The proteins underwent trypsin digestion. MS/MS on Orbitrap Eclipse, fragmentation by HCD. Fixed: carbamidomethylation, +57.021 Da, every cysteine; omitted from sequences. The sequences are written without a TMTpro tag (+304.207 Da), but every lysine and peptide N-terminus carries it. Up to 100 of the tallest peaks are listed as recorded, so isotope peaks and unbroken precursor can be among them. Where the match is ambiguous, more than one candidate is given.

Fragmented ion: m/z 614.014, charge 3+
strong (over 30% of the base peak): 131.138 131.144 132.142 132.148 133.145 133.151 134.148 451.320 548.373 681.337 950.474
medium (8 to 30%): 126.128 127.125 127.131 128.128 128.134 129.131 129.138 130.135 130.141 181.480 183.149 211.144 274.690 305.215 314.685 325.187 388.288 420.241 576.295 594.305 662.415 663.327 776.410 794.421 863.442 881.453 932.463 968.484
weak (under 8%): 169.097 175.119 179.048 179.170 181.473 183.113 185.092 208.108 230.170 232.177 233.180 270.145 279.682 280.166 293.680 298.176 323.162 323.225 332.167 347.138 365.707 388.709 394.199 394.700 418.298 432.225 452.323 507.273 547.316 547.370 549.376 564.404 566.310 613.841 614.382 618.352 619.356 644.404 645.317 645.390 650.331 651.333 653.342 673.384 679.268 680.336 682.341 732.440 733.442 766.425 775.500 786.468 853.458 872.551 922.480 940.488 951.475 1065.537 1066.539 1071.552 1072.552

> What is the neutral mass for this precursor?
The m/z less the proton mass (1.00728), all multiplied by 3, is 1839.020 Da.

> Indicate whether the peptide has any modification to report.
Negative.

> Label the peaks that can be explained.
451.320 y1; 548.373 y2; 274.690 y2 2+; 662.415 y3; 775.500 y4; 872.551 y5; 420.241 b1; 507.273 b2; 594.305 b3; 681.337 b4; 794.421 b5; 881.453 b6; 968.484 b7; 1065.537 b8; 644.404 y3-H2O; 645.390 y3-NH3; 576.295 b3-H2O; 663.327 b4-H2O; 776.410 b5-H2O; 863.442 b6-H2O; 950.474 b7-H2O; 566.310 a3; 653.342 a4; 766.425 a5; 853.458 a6; 940.488 a7; 183.149 int PL-CO; 185.092 int SP; 211.144 int PL; 280.166 int SPL-H2O; 298.176 int SPL; 325.187 int PLN; 305.215 cleaved tag; 126.128 reporter; 127.125 reporter; 127.131 reporter; 128.128 reporter; 128.134 reporter; 129.131 reporter; 129.138 reporter; 130.135 reporter; 130.141 reporter; 131.138 reporter; 131.144 reporter; 132.142 reporter; 132.148 reporter; 133.145 reporter; 133.151 reporter; 134.148 reporter; 452.323 y1 13C; 549.376 y2 13C; 682.341 b4 13C; 951.475 b7-H2O 13C; 1066.539 b8 13C

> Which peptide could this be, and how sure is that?
DSSSLSSPLNPK, 99%

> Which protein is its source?
Tyrosine-protein kinase BAZ1B (Baz1b, Q9Z277, Mus musculus), residues 324 to 335.

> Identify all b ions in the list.
b1, b2, b3, b4, b5, b6, b7 and b8.

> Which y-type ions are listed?
y1, y2, y3, y4 and y5.